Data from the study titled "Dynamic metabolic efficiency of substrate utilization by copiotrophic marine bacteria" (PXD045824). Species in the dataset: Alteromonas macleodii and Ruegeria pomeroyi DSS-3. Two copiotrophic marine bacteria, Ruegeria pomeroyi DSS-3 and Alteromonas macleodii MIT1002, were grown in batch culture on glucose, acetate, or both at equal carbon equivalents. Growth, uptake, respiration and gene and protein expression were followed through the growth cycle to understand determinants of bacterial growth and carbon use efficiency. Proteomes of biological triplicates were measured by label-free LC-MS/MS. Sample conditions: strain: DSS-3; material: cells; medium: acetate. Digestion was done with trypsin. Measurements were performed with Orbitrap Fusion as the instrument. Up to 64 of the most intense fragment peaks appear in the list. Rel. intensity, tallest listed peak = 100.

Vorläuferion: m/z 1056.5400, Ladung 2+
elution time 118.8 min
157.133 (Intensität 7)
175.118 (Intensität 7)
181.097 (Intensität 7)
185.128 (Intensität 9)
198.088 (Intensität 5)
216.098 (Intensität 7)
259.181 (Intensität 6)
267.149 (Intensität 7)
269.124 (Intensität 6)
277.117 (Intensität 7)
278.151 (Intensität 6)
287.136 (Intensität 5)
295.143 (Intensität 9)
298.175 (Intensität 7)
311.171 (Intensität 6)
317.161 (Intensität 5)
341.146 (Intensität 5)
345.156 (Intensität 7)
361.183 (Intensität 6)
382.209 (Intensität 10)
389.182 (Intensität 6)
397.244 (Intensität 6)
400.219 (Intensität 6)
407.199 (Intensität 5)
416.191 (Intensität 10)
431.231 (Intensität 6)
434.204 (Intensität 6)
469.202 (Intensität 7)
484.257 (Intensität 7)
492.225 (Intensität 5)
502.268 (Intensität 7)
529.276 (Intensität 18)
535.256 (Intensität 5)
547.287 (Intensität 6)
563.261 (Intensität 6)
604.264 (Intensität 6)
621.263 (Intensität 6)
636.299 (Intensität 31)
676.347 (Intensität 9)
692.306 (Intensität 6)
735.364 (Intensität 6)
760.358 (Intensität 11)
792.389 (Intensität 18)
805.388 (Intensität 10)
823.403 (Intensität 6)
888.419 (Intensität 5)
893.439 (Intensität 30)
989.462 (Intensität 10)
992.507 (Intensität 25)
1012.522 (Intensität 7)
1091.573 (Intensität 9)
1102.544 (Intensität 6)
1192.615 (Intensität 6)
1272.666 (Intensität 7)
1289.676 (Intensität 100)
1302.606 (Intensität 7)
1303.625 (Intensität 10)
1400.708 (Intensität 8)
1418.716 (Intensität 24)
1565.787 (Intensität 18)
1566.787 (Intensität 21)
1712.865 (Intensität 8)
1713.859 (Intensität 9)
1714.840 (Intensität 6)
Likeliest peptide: ALGGTFFEPTVVTGVTQEMK
Reliability: secure
Alternatives: n/a
Elemental formula: C95H150N22O30S
Calculated mass: 2111.0609 Da
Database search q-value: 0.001
From protein: Succinate-semialdehyde dehydrogenase (gabD-2, Q5LN84)
Position in protein: 383-402
Organism: Ruegeria pomeroyi
Order not fixed by the main ion series: A1-L2, G3-T5, M19-K20
Explained peaks:
1289.676 y12
636.299 y5
893.439 y8
992.507 y9
1418.716 y13
1566.787 y14 isotope
792.389 y7
1565.787 y14
529.276 b6-H2O
382.209 b5-H2O
805.388 b8-H2O
1091.573 y10
295.143 int(FF)
185.128 b2
1713.859 y15 isotope
676.347 b7-H2O
1400.708 y13-H2O
1712.865 y15
298.175 int(PTV)
267.149 int(FF-CO)
157.133 a2
1272.666 y12-NH3
277.117 int(FE)
216.098 int(GGT)
389.182 y3-H2O
400.219 b5
1192.615 y11
397.244 int(PTVV)
1102.544 b11-H2O
278.151 y2
735.364 y6
823.403 b8
547.287 b6
198.088 int(GGT-H2O)
535.256 y4
407.199 y3